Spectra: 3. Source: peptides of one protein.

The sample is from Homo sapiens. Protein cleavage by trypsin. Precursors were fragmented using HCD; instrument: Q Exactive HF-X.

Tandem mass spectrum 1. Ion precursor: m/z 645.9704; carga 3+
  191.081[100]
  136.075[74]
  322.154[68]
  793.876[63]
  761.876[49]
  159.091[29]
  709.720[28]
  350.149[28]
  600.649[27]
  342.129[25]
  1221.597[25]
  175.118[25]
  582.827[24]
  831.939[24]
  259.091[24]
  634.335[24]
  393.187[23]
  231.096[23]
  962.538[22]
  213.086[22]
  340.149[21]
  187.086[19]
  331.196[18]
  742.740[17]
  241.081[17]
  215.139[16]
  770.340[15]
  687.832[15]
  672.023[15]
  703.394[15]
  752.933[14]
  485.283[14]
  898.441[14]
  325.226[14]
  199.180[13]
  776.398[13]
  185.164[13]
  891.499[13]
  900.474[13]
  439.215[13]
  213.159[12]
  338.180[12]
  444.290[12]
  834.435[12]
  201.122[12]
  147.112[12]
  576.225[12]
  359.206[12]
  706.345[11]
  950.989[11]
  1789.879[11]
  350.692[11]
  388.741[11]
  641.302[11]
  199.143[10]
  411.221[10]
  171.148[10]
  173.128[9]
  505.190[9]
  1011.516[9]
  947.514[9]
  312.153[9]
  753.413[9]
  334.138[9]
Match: YWPDEYALKEYGVM[Oxidation]R - firm, 99%
Explained peaks: 136.08 = immonium Y; 159.09 = immonium W; 175.12 = y1; 322.15 = y2; 342.13 = int(PDE); 350.15 = b2; 505.19 = int(PDEY); 576.23 = int(PDEYA); 641.30 = y5; 687.83 = y11^2; 706.35 = y6-CH4SO; 761.88 = y13-CH4SO^2; 770.34 = y6; 793.88 = y13^2; 898.44 = y7; 1011.52 = y8

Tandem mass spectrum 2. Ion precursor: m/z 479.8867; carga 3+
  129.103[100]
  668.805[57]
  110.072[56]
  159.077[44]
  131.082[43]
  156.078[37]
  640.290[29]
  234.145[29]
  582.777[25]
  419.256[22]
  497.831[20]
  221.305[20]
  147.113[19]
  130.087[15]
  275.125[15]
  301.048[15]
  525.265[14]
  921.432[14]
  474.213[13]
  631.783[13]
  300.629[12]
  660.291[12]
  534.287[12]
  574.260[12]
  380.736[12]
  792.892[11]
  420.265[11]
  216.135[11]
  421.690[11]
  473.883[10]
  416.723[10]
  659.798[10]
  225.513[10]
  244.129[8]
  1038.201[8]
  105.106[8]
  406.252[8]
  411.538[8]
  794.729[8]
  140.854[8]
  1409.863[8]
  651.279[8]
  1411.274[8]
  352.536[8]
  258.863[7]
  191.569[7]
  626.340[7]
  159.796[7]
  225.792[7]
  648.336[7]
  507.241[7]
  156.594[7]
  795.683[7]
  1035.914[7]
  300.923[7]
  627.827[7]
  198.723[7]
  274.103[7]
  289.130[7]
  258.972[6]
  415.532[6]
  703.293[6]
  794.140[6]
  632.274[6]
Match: TGDDKGESNDGKSK - firm, 99%
Explained peaks: 129.10 = y1-H2O; 130.09 = y1-NH3; 131.08 = a2; 147.11 = y1; 159.08 = b2; 216.14 = y2-H2O; 234.15 = y2; 244.13 = int(DK); 274.10 = b3; 419.26 = y4; 473.88 = precursor-H2O^3; 474.21 = precursor-NH3^3; 525.27 = y10^2; 534.29 = y5; 574.26 = y11-NH3^2; 582.78 = y11^2; 631.78 = y12-NH3^2; 640.29 = y12^2; 648.34 = y6; 659.80 = y13-H2O^2; 660.29 = y13-NH3^2; 668.81 = y13^2; 703.29 = b7; 921.43 = y9

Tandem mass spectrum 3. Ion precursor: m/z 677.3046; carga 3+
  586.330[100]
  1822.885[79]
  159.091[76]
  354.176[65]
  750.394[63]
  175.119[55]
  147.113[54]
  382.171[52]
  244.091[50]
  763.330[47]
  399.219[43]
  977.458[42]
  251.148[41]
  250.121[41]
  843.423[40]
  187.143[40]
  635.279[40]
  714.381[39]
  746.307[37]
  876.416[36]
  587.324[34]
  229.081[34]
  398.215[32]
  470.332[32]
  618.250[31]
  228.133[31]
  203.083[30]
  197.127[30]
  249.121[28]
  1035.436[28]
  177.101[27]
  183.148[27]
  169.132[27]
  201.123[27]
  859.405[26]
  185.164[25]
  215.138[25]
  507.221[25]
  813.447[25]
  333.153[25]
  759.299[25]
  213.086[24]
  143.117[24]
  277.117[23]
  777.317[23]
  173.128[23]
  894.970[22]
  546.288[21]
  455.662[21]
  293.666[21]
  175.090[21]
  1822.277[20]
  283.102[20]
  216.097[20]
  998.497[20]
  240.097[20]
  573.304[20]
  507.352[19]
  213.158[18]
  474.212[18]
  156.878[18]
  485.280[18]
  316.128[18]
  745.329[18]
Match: QGFWEEFETLQQQECK - firm, 99%
Explained peaks: 147.11 = y1; 159.09 = immonium W; 250.12 = y2; 316.13 = b3-NH3; 333.15 = b3; 382.17 = y6^2; 507.22 = y4; 618.25 = y5-NH3; 635.28 = y5; 745.33 = y6-H2O; 746.31 = y6-NH3; 759.30 = b6-H2O; 763.33 = y6; 777.32 = b6; 859.41 = y7-NH3; 876.42 = y7; 977.46 = y8

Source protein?
Tyrosine-protein phosphatase non-receptor type 11 (PTPN11, Q06124).

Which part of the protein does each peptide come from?
TGDDKGESNDGKSK (153-166), QGFWEEFETLQQQECK (245-260), YWPDEYALKEYGVMR (370-384).

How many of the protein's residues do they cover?
8%, that is 45 of 593 residues.